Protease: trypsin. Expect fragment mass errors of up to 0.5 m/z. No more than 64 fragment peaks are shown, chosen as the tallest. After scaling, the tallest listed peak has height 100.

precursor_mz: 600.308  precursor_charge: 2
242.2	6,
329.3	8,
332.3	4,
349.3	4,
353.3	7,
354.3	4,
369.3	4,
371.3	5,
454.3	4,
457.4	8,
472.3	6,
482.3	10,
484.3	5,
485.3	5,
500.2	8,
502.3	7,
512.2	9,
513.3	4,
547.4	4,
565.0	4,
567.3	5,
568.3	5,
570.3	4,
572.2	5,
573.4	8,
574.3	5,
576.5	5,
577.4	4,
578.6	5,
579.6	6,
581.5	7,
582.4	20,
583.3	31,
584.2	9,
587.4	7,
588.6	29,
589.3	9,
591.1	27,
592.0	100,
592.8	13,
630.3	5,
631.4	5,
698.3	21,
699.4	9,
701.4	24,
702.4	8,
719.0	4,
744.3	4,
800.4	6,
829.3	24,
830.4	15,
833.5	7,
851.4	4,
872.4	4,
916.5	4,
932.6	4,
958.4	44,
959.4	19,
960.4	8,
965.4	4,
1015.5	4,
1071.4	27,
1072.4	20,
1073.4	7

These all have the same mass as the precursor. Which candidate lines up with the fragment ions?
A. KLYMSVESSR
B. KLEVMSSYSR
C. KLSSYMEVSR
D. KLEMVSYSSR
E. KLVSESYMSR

The answer is KLEMVSYSSR, option D. Looking at matched b and y ions, we get 8 for A, 7 for B, 6 for C, 11 for D and 4 for E.

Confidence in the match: 99%
Fragment matches: b2 (242.2), y3 (349.3), b3-H2O (353.3), b4-H2O (484.3), b4 (502.3), y4 (512.2), y4 isotope (513.3), b5-H2O (583.3), precursor-H2O^2+ (591.1), y6 (698.3), y6 isotope (699.4), y7 (829.3), y7 isotope (830.4), b7 (851.4), y8 (958.4), y8 isotope (959.4), y9 (1071.4), y9 isotope (1072.4)